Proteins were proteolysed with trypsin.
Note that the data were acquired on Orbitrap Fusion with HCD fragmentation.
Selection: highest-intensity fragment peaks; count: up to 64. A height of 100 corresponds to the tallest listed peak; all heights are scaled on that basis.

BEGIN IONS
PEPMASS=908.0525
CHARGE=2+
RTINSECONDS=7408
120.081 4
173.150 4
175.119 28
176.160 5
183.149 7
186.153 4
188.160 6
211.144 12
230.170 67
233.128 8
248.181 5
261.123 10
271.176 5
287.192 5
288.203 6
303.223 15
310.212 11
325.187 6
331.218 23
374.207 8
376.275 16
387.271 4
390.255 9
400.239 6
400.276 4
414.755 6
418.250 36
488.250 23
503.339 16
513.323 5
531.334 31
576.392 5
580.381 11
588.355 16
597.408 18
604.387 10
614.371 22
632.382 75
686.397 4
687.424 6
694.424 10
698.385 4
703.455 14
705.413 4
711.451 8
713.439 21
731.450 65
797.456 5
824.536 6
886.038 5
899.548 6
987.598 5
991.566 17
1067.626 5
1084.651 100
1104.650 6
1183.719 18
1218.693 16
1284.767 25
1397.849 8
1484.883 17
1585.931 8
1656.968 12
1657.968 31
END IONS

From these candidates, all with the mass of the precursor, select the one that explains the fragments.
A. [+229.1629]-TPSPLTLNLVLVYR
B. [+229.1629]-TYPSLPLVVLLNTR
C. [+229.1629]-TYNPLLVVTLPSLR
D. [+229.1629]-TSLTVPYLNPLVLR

Answer: D

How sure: 99%
Fragment annotation: {"1084.651": "y9", "632.382": "b4", "230.170": "intact tag", "731.450": "b5", "418.250": "b2", "531.334": "b3", "175.119": "y1", "1284.767": "y11", "331.218": "b1", "488.250": "int. PYLN", "614.371": "b4-H2O", "713.439": "b5-H2O", "1183.719": "y10", "597.408": "y5", "991.566": "b7", "1484.883": "y13", "503.339": "a3", "1218.693": "b9", "303.223": "a1", "703.455": "a5", "211.144": "int. PL", "580.381": "y5-NH3", "310.212": "int. PLV", "261.123": "int. PY", "604.387": "a4", "694.424": "y6-NH3", "390.255": "a2", "374.207": "int. PYL", "711.451": "y6", "1397.849": "y12", "233.128": "int. PY-CO", "183.149": "int. PL-CO", "1104.650": "b8", "325.187": "int. LNP", "288.203": "y2", "400.239": "b2-H2O", "824.536": "y7", "513.323": "b3-H2O", "987.598": "y8", "1067.626": "y9-NH3", "271.176": "y2-NH3", "387.271": "y3", "698.385": "int. PYLNPL"}